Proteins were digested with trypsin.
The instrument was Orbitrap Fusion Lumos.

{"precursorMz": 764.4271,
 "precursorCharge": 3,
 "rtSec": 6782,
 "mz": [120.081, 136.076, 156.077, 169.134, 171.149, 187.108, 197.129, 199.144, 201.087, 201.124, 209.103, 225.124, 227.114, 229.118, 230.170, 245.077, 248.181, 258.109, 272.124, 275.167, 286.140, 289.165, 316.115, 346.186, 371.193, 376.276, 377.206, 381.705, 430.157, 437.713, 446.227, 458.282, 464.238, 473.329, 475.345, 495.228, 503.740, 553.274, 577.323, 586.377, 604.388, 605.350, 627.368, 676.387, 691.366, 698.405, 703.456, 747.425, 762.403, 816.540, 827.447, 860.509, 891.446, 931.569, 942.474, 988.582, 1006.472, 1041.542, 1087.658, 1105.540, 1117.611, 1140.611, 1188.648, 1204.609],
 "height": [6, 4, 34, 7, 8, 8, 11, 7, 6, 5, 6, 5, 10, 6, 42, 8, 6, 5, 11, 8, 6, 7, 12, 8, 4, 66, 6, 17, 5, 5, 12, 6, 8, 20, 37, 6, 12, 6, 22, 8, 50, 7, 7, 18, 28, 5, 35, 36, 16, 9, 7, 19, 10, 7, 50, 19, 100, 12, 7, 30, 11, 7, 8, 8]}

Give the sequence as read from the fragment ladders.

Precursor neutral mass is 2290.259 Da (m/z 764.4271, charge state 3+).

y series, C-terminal end first, starting from the mass of water plus a proton (19.018):
y1 376.276: +357.258 = K(+229.16)
y2 475.345: +99.069 = V
y3 604.388: +129.043 = E
y4 703.456: +99.068 = V
y5 816.540: +113.084 = L/I
y6 931.569: +115.029 = D
y7 988.582: +57.013 = G
y8 1087.658: +99.076 = V
Subtract the last y ion from the whole peptide (MH+): 1203.61 = a gap (residues unknown)

b ions in order from the N-terminus, measured from a proton (1.007):
b1 377.206: +376.199 = M(+15.99) with the terminal +229.16
b2 464.238: +87.032 = S
b3 577.323: +113.085 = L/I
b4 691.366: +114.043 = N
b5 762.403: +71.037 = A
b6 891.446: +129.043 = E
b7 1006.472: +115.026 = D
b8 1105.540: +99.068 = V
b9 1204.609: +99.069 = V

Matched to (tmt)-M(ox)SINAEDVVVGDLVEVK(tmt), 2290.250 Da calc. The steps do not tell L from I, so the letters chosen there are not shown by the ladders.

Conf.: near certain, 99%
Marked peaks:
* 171.149 = int. VV-CO
* 199.144 = int. VV
* 201.087 = int. AE
* 201.124 = int. SI
* 229.118 = int. DL
* 230.170 = intact tag
* 245.077 = int. ED
* 272.124 = int. VGD
* 286.140 = int. GDL
* 316.115 = int. AED
* 371.193 = int. VVGD
* 376.276 = y1
* 377.206 = b1
* 430.157 = int. NAED
* 446.227 = b2-H2O
* 464.238 = b2
* 475.345 = y2
* 577.323 = b3
* 586.377 = y3-H2O
* 604.388 = y3
* 627.368 = b4-CH4SO
* 691.366 = b4
* 698.405 = b5-CH4SO
* 703.456 = y4
* 762.403 = b5
* 816.540 = y5
* 827.447 = b6-CH4SO
* 891.446 = b6
* 931.569 = y6
* 942.474 = b7-CH4SO
* 988.582 = y7
* 1006.472 = b7
* 1041.542 = b8-CH4SO
* 1087.658 = y8
* 1105.540 = b8
* 1140.611 = b9-CH4SO
* 1204.609 = b9